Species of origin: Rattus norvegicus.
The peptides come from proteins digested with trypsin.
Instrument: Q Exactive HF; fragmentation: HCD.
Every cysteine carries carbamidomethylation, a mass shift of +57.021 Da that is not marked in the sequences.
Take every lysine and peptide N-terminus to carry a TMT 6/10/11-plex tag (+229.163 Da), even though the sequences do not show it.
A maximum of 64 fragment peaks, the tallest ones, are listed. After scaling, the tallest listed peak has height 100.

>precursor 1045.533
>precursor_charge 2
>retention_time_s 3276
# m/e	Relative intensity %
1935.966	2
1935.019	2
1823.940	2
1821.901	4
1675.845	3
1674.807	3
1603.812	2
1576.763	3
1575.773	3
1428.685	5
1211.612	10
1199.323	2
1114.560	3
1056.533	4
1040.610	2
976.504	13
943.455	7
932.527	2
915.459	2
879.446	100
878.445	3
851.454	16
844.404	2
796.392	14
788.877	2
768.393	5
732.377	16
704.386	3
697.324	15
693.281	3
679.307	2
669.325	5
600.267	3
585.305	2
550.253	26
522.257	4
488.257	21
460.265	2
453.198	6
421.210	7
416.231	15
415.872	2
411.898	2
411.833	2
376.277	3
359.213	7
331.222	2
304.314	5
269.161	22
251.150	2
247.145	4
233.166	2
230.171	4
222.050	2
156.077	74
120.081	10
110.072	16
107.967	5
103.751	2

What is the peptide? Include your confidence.
EEPFFPPPEEFVFIH
Estimated probability: 0.99

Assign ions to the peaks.
110.072 is imm H | 120.081 is imm F | 156.077 is y1 | 230.171 is intact tag | 247.145 is internal-FV | 251.150 is y2-H2O | 269.161 is y2 | 331.222 is a1 | 359.213 is b1 | 416.231 is y3 | 421.210 is internal-PPPE | 453.198 is internal-PPEE | 460.265 is a2 | 488.257 is b2 | 550.253 is internal-PPPEE | 585.305 is b3 | 600.267 is internal-PPEEF | 697.324 is internal-PPPEEF | 704.386 is a4 | 732.377 is b4 | 851.454 is a5 | 879.446 is b5 | 976.504 is b6 | 1114.560 is y9 | 1211.612 is y10 | 1428.685 is b10 | 1575.773 is b11 | 1576.763 is b11 13C | 1821.901 is b13